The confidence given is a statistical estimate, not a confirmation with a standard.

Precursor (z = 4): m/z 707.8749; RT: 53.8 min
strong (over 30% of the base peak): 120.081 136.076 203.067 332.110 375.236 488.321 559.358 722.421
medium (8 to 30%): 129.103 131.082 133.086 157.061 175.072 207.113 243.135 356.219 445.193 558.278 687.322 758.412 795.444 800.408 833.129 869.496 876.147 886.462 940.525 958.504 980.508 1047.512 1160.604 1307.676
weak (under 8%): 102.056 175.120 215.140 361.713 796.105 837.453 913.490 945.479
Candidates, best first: {"SDELLEIIKDGKFGVDEAFYALSIR": "99%"}
Monoisotopic mass: 2827.4644 Da | Precursor mass error: +2.2 ppm | Intensity explained: 84% | Bond coverage: 14 of 24 | Taxon: Methanococcus maripaludis | Order not shown by the fragments: S1-D2, K9-E17, S23-I24
Fragment annotation:
175.12 y1
375.24 y3
488.32 y4
559.36 y5
722.42 y6
361.71 y6++
869.50 y7
940.53 y8
958.50 y17++
795.44 y21+++
833.13 y22+++
876.15 y23+++
203.07 b2
332.11 b3
445.19 b4
558.28 b5
687.32 b6
800.41 b7
913.49 b8
980.51 b18++
175.07 a2
215.14 EL-CO internal
243.14 EL internal
356.22 ELL internal
102.06 immonium E
120.08 immonium F
136.08 immonium Y

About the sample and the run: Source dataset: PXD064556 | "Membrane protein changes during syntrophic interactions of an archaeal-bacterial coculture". Species in the dataset: Nitratidesulfovibrio vulgaris str. Hildenborough and Methanococcus maripaludis S2. Sample conditions: treatment: monoculture; material: whole cells; medium: CCMA medium, anaerobic, 37 °C; time: stationary phase. Digestion was done with trypsin. Instrument used: Orbitrap Exploris 480. Fragmentation used: HCD.